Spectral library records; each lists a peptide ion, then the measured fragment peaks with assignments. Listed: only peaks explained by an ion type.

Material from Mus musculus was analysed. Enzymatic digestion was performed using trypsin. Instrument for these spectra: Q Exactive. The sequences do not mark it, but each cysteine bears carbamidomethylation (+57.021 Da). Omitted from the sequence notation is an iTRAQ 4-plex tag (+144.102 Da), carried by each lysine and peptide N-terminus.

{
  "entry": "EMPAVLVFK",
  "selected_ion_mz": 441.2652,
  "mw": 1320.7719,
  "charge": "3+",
  "mz": [104.053, 120.081, 145.108, 274.151, 291.215, 405.193, 438.284, 502.244, 537.352, 573.283, 644.357, 650.440, 672.351],
  "rel_int": [52, 833, 223, 86, 1000, 270, 665, 57, 201, 522, 81, 49, 242],
  "ion": ["Imm-M", "Imm-F", "intact tag", "b(1)", "y(1)", "b(2)", "y(2)", "b(3)", "y(3)", "b(4)", "a(5)", "y(4)", "b(5)"]
}
Estimated probability: 99%

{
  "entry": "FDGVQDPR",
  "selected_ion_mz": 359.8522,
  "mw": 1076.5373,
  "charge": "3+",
  "mz": [101.071, 112.087, 136.590, 145.108, 157.109, 158.093, 175.119, 254.161, 255.145, 264.183, 272.172, 292.178, 407.205, 464.227, 498.230, 515.258, 535.300, 563.295],
  "rel_int": [38, 17, 28, 113, 13, 62, 404, 40, 110, 18, 1000, 42, 158, 143, 11, 12, 50, 22],
  "ion": ["Imm-Q", "Imm-R-NH3", "y(2)^2+", "intact tag", "y(1)-H2O", "y(1)-NH3", "y(1)", "y(2)-H2O", "y(2)-NH3", "a(1)", "y(2)", "b(1)", "b(2)", "b(3)", "y(4)-NH3", "y(4)", "a(4)", "b(4)"]
}
Estimated probability: 99%

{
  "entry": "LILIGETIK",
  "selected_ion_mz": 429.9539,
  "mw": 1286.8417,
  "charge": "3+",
  "mz": [102.055, 145.108, 159.076, 187.071, 230.197, 258.193, 270.108, 288.119, 291.215, 343.283, 371.277, 404.299, 456.367, 484.362, 487.337, 505.347, 569.451, 597.446, 616.379, 654.467, 673.401, 691.411],
  "rel_int": [85, 141, 43, 91, 62, 276, 32, 24, 1000, 54, 606, 351, 149, 600, 26, 179, 19, 46, 33, 50, 74, 50],
  "ion": ["Imm-E", "intact tag", "internal GE-CO", "internal GE", "a(1)", "b(1)", "internal GET-H2O", "internal GET", "y(1)", "a(2)", "b(2)", "y(2)", "a(3)", "b(3)", "y(3)-H2O", "y(3)", "a(4)", "b(4)", "y(4)-H2O", "b(5)", "y(5)-H2O", "y(5)"]
}
Estimated probability: 99%

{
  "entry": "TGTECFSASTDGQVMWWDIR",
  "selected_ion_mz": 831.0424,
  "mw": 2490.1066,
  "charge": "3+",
  "mz": [120.081, 133.043, 145.108, 158.092, 159.092, 175.119, 186.087, 217.082, 228.134, 271.176, 288.203, 290.132, 303.178, 318.126, 386.216, 403.227, 533.269, 589.311, 665.307, 693.300, 775.385, 812.373, 840.361, 906.429, 909.389, 927.399, 980.429, 998.437, 1005.497, 1067.458, 1190.578],
  "rel_int": [441, 80, 155, 93, 256, 548, 79, 94, 70, 74, 1000, 79, 126, 98, 75, 99, 303, 153, 118, 396, 356, 112, 173, 347, 252, 183, 142, 136, 212, 91, 131],
  "ion": ["Imm-F", "Imm-C(cam)", "intact tag", "y(1)-NH3", "Imm-W", "y(1)", "internal GQ", "internal TD", "internal QV", "y(2)-NH3", "y(2)", "internal MW-CO", "b(2)", "internal MW", "b(3)-H2O", "y(3)", "b(4)", "y(4)", "a(5)", "b(5)", "y(5)", "a(6)", "b(6)", "y(6)", "b(7)-H2O", "b(7)", "b(8)-H2O", "b(8)", "y(7)", "b(9)-H2O", "y(9)"]
}
Estimated probability: 99%

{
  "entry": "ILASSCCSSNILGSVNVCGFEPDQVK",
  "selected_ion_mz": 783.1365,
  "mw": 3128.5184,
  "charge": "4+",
  "mz": [120.081, 133.043, 145.108, 258.145, 291.215, 341.145, 365.715, 371.277, 390.283, 442.315, 501.314, 518.342, 529.348, 598.370, 633.366, 730.422, 776.410, 841.454, 859.469, 1063.562, 1223.578, 1224.550],
  "rel_int": [907, 248, 224, 138, 772, 246, 158, 162, 261, 347, 244, 260, 191, 145, 143, 1000, 136, 135, 128, 167, 131, 247],
  "ion": ["Imm-F", "Imm-C(cam)", "intact tag", "internal LGS", "y(1)", "internal PDQ", "y(5)^2+", "b(2)", "y(2)", "b(3)", "y(3)-NH3", "y(3)", "b(4)", "b(5)-H2O", "y(4)", "y(5)", "b(6)", "y(6)-H2O", "y(6)", "y(8)", "y(9)", "b(10)"]
}
Estimated probability: 99%